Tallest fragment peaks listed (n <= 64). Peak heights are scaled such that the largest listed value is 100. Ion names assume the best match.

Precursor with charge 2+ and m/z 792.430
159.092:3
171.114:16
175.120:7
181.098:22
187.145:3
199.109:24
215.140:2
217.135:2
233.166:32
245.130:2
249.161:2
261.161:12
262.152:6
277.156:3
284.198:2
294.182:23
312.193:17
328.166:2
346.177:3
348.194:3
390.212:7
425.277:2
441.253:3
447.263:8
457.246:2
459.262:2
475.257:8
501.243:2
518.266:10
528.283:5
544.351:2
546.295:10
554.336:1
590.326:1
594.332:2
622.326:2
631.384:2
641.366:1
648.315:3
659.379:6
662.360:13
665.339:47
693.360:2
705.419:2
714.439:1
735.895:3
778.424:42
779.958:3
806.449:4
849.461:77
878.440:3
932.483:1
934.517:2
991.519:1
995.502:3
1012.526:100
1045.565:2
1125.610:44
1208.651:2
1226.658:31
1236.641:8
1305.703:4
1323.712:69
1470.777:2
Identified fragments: 171.114 -> int. PT-CO; 175.120 -> y1; 181.098 -> int. PT-H2O; 187.145 -> int. TL-CO; 199.109 -> int. PT; 215.140 -> int. TL; 217.135 -> int. FP-CO; 233.166 -> a2; 245.130 -> int. FP; 249.161 -> int. LY-CO; 261.161 -> b2; 262.152 -> y2; 277.156 -> int. LY; 294.182 -> int. PTL-H2O; 312.193 -> int. PTL; 328.166 -> int. FPT-H2O; 346.177 -> int. FPT; 348.194 -> int. LYA; 390.212 -> y3; 441.253 -> b4-H2O; 459.262 -> b4; 475.257 -> int. PTLY; 501.243 -> y4-NH3; 518.266 -> y4; 546.295 -> int. PTLYA; 554.336 -> b5-H2O; 648.315 -> y5-NH3; 659.379 -> int. PTLYAI; 662.360 -> y11++; 665.339 -> y5; 735.895 -> y12++; 778.424 -> y6; 806.449 -> b7; 849.461 -> y7; 995.502 -> y8-NH3; 1012.526 -> y8; 1125.610 -> y9; 1208.651 -> y10-H2O; 1226.658 -> y10; 1305.703 -> b11-NH3; 1323.712 -> y11; 1470.777 -> y12
Peptide matches:
- IFPTLYAIFQQSR (0.99)
Backbone bonds with an ion: 12 of 12

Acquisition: Enzyme used for proteolysis: trypsin. Instrument and fragmentation method: Orbitrap Fusion, HCD.